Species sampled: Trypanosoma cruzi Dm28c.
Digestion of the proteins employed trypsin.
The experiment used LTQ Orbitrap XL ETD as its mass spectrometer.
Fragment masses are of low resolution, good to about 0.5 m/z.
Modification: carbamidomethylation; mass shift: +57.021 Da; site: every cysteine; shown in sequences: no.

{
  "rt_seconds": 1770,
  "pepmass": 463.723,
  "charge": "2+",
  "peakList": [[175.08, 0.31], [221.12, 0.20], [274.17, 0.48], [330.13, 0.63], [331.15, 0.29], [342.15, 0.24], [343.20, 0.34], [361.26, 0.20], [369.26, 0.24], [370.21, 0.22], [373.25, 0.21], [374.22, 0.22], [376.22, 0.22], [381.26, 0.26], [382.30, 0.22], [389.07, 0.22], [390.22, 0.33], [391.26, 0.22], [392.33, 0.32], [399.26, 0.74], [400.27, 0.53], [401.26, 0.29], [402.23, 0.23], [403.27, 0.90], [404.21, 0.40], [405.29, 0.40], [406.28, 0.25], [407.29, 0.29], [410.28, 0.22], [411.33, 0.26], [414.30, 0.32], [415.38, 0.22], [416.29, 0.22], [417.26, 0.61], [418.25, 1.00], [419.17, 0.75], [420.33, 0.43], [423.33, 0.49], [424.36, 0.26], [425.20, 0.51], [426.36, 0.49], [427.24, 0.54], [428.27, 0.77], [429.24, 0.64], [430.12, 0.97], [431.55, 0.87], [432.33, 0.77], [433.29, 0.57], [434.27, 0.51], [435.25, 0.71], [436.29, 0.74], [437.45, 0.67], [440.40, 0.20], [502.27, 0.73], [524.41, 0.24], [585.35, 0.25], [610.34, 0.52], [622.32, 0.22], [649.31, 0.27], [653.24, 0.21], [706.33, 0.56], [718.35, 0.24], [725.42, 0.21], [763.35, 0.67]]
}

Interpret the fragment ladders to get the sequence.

Given a precursor m/z of 463.723 and a charge of 2+, the neutral mass equals 925.431 Da.

y ions read from the C-terminal end; the starting point is water plus a proton (19.018):
y1 175.08: +156.06 = R
y2 274.17: +99.09 = V
y3 403.27: +129.10 = E
y4 502.27: +99.00 = V
y5 649.31: +147.04 = possibly F, or M(+15.99)
y6 706.33: +57.02 = G
y7 763.35: +57.02 = G
Delta mass, final y ion to intact peptide (MH+): 163.09 = Y

b series, reading in from the N-terminus, initial value a proton (1.007):
b2 221.12: +220.11 = possibly G + Y
b4 425.20: +204.08 = possibly F + G, or G + M(+15.99)
b6 653.24: +228.04 = possibly D + L/I, or E + V, or M + P, or N + N
Subtracting water and the last b ion from MH+: 255.19 = possibly R + V

That gives YGG<147.04>VEVR; these steps do not settle the rest.

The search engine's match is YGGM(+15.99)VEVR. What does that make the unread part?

Gap 147.04 -> M(+15.99) (147.035)
Calculated mass 925.433 Da; observed 925.431 Da.

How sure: almost certain, 99%
Assignments:
175.08 y1+
221.12 b2+
274.17 y2+
403.27 y3+
425.20 b4+
502.27 y4+
649.31 y5+
653.24 b6+
706.33 y6+
763.35 y7+